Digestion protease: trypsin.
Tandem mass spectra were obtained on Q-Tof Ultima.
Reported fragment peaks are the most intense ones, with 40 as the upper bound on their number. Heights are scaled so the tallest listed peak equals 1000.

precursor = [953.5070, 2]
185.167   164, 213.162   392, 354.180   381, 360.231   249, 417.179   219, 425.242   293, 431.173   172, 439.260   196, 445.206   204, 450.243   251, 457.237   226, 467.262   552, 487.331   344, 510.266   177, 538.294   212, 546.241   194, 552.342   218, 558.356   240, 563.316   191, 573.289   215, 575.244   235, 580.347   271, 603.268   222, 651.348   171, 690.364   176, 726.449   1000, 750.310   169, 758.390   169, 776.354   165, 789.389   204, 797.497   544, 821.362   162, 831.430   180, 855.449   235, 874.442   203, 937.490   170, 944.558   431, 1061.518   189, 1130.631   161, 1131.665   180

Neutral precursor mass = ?
Mass (neutral) 1904.999 Da, computed as (m/z − 1.00728) × 2.

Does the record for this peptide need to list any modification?
Nope.

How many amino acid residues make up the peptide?
Length: 17 residues.

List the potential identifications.
* VIFATDEWFAPAANLLK (near certain, 99%)

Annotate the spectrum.
487.33 is y4; 558.36 is y5; 726.45 is y7; 797.50 is y8; 944.56 is y9; 1130.63 is y10; 213.16 is b2; 360.23 is b3; 758.39 is b7-H2O; 185.17 is a2; 354.18 is PAAN internal; 467.26 is PAANL internal; 580.35 is PAANLL internal

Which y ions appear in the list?
y4, y5, y7, y8, y9 and y10.

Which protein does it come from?
Allantoate amidinohydrolase (allc, A0A671TY32), residues 12 to 28; number of other genes with the same peptide: 1.

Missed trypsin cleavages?
None present.